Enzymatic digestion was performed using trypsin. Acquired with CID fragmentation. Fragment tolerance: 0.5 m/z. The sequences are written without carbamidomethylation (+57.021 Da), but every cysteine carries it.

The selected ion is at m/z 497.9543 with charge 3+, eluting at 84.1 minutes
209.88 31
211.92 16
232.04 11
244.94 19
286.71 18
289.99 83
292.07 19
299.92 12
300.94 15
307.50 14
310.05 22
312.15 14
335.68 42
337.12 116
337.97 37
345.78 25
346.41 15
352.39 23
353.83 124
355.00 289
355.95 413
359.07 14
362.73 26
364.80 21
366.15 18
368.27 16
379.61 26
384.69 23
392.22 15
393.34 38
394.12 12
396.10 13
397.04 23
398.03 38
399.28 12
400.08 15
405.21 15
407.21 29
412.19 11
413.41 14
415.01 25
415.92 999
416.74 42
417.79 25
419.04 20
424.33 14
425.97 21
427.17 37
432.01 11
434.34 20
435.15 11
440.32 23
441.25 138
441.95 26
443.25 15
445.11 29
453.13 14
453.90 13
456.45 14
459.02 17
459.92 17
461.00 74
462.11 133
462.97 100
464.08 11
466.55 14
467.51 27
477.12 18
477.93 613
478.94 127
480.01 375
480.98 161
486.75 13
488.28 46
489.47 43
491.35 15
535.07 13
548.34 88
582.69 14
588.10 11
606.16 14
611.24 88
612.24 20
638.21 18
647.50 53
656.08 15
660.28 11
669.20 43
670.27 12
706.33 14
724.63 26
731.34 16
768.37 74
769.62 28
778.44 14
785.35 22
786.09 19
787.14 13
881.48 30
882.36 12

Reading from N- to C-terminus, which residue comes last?
It is lysine (K).

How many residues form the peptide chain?
Peptide length = 13 residues.

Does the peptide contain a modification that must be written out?
No, nothing to report.

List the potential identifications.
1. VVMPLEVILTSYK [near certain, 98%]

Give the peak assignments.
m/z 310.05: y2
m/z 353.83: y6-H2O²⁺
m/z 362.73: y6²⁺
m/z 384.69: b7²⁺
m/z 397.04: y3
m/z 427.17: b4
m/z 441.25: b8²⁺
m/z 548.34: b10²⁺
m/z 611.24: y5
m/z 612.24: y5 M+1
m/z 647.50: y11²⁺
m/z 669.20: b6
m/z 670.27: b6 M+1
m/z 768.37: b7
m/z 881.48: b8
m/z 882.36: b8 M+1

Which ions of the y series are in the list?
y2, y3, y5, y6 and y11.

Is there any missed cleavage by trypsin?
Zero.